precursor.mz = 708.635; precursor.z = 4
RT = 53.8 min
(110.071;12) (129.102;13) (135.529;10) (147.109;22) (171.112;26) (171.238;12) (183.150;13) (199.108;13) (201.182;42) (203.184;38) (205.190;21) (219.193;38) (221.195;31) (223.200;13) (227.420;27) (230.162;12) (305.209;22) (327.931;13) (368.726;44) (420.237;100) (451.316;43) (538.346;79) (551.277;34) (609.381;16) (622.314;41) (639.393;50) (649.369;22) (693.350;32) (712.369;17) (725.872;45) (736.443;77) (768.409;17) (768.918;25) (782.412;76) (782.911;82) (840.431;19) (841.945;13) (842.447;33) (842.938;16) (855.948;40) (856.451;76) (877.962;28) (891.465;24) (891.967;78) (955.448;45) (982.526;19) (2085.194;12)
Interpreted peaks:
y1 +K[iTRAQ8plex]	451.316
y2 +S	538.346
y3 +T	639.393
y4 +P	736.443
y4^2+	368.726
b1 +[iTRAQ8plex]-D	420.237
b2 +M	551.277
b3 +A	622.314
b4 +A	693.350
b5 +F	840.431
b6 +N[Deamidated]	955.448
b10^2+	725.872
b11^2+ +I	782.412
b12^2+ +F	855.948
b13^2+ +A	891.465
b15-H2O^2+	982.526
internal PT-CO	171.112
internal PT	199.108
whole tag	305.209
b11^2+ M+1	782.911
b12^2+ M+1	856.451
Possible peptides:
1) [iTRAQ8plex]-DMAAFN[Deamidated]ERPIIFALSNPTSK[iTRAQ8plex]	99%
Chemical formula: C113[13C]14H203N31[15N]2O37S; Calculated mass: 2830.5149 Da; Backbone bonds with an ion: 14 of 19; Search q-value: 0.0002; Taxon: Capra hircus; Measured neutral mass: 2830.511 Da

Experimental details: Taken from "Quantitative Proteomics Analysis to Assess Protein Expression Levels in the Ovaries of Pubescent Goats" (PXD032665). Taxonomy: Capra hircus. Recorded for this sample: strain: Anhui white goat; material: ovary; itraq mix: prepubertal and pubertal ovaries. Protease used: trypsin. Recorded on Q Exactive HF.